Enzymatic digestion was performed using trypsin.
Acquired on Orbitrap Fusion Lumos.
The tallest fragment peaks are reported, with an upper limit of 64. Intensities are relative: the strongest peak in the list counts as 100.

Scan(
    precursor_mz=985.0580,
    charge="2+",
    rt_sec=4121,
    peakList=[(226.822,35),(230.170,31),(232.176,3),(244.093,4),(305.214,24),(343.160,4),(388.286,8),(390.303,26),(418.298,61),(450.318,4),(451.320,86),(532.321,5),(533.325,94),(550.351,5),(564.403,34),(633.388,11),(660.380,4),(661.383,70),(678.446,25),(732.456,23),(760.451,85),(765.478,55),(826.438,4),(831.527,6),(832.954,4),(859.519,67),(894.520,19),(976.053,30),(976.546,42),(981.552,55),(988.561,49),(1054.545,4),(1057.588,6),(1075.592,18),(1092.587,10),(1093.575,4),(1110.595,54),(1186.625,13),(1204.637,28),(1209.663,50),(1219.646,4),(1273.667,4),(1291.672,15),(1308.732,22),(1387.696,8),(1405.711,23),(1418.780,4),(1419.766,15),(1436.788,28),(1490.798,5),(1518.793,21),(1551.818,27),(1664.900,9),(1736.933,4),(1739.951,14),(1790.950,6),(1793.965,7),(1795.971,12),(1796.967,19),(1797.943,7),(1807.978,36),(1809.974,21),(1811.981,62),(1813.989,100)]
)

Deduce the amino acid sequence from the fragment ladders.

A neutral mass of 1968.101 Da follows from the precursor at m/z 985.0580 with charge 2+.

y series | from C-terminus | start H2O + H+ (19.018):
y1 451.320: +432.302 = K(+304.21)
y2 564.403: +113.083 = L/I
y3 678.446: +114.043 = N
y4 765.478: +87.032 = S
y5 894.520: +129.042 = E
y6 981.552: +87.032 = S
y7 1110.595: +129.043 = E
y8 1209.663: +99.068 = V
y9 1308.732: +99.069 = V
y10 1436.788: +128.056 = Q
y11 1551.818: +115.030 = D
MH+ minus the last y ion: 417.29 = L/I with the terminal +304.21

b ladder, starting at 1.007 for a proton, read from the N-terminus:
b1 418.298: +417.291 = L/I with the terminal +304.21
b2 533.325: +115.027 = D
b3 661.383: +128.058 = Q
b4 760.451: +99.068 = V
b5 859.519: +99.068 = V
b6 988.561: +129.042 = E
b7 1075.592: +87.031 = S
b8 1204.637: +129.045 = E
b9 1291.672: +87.035 = S
b10 1405.711: +114.039 = N
b11 1518.793: +113.082 = L/I
How far from the last b ion to MH+ minus water? 432.31 = K(+304.21)

The matching peptide is (tmtpro)-IDQVVESESNLK(tmtpro); 1968.102 Da is its calculated mass. Caveat: nothing in these steps tells L from I.

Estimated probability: 99%
Annotation: {"451.320": "y(1) +K(tmtpro)", "564.403": "y(2) +L", "678.446": "y(3) +N", "765.478": "y(4) +S", "894.520": "y(5) +E", "981.552": "y(6) +S", "1110.595": "y(7) +E", "1209.663": "y(8) +V", "1308.732": "y(9) +V", "1436.788": "y(10) +Q", "1551.818": "y(11) +D", "418.298": "b(1) +(tmtpro)-I", "533.325": "b(2) +D", "661.383": "b(3) +Q", "760.451": "b(4) +V", "859.519": "b(5) +V", "988.561": "b(6) +E", "1075.592": "b(7) +S", "1204.637": "b(8) +E", "1291.672": "b(9) +S", "1405.711": "b(10) +N", "1518.793": "b(11) +L", "1092.587": "y(7)-H2O", "1093.575": "y(7)-NH3", "1418.780": "y(10)-H2O", "1419.766": "y(10)-NH3", "1057.588": "b(7)-H2O", "1186.625": "b(8)-H2O", "1273.667": "b(9)-H2O", "1387.696": "b(10)-H2O", "390.303": "a(1)", "633.388": "a(3)", "732.456": "a(4)", "831.527": "a(5)", "1490.798": "a(11)", "976.053": "prec-H2O++", "976.546": "prec-NH3++", "244.093": "internal DQ", "343.160": "internal DQV", "305.214": "whole tag"}